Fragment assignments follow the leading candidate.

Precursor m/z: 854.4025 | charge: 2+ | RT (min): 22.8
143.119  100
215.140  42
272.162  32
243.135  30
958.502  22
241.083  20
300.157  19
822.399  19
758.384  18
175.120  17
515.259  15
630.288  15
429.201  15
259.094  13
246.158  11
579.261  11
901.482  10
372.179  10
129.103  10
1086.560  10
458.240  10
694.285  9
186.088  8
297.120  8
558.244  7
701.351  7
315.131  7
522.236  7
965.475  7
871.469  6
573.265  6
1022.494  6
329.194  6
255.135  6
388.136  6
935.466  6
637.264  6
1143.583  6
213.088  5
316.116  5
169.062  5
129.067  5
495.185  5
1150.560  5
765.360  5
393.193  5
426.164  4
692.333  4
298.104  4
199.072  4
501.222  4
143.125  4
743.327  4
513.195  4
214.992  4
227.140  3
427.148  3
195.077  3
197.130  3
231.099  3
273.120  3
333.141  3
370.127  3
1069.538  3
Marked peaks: 175.12 [y1+], 246.16 [y2+], 393.19 [y3+], 522.24 [y4+], 637.26 [y5+], 765.36 [y6+], 965.48 [y8+], 1150.56 [y10+], 300.16 [b2+], 429.20 [b3+], 558.24 [b4+], 743.33 [b6+], 329.19 [y3-CH4SO+], 458.24 [y4-CH4SO+], 573.27 [y5-CH4SO+], 901.48 [y8-CH4SO+], 1086.56 [y10-CH4SO+], 143.12 [a1+], 272.16 [a2+], 822.40 [p-CH4SO++], 273.12 [GQS internal], 297.12 [EGQ-H2O internal], 298.10 [EEG-H2O internal], 315.13 [EGQ internal], 316.12 [EEG internal], 370.13 [EEE-H2O internal], 388.14 [EEE internal]
Hits: {"[+57.0215]-LEEEGQSLKDEM[+15.9949]AR": "40%", "LE[+57.0215]EEGQSLKDEM[+15.9949]AR": "10%", "LEE[+57.0215]EGQSLKDEM[+15.9949]AR": "10%", "LEEE[+57.0215]GQSLKDEM[+15.9949]AR": "5%", "something unlisted": "35%"}

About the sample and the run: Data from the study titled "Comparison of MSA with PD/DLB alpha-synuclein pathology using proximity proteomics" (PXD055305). Sample source (organism): Homo sapiens. BAR proximity biotinylation on striatal and midbrain sections; streptavidin magnetic bead capture; in-gel trypsin digestion; LC-MS/MS on Orbitrap Fusion; quantified by MaxQuant LFQ and Scaffold total normalized spectra. The sample: material: post-mortem brain sections (striatum and midbrain, pooled); extract: streptavidin bead capture of BAR-biotinylated proteins. Enzyme used for proteolysis: trypsin. For these measurements the instrument was Orbitrap Fusion and fragmentation was done by HCD.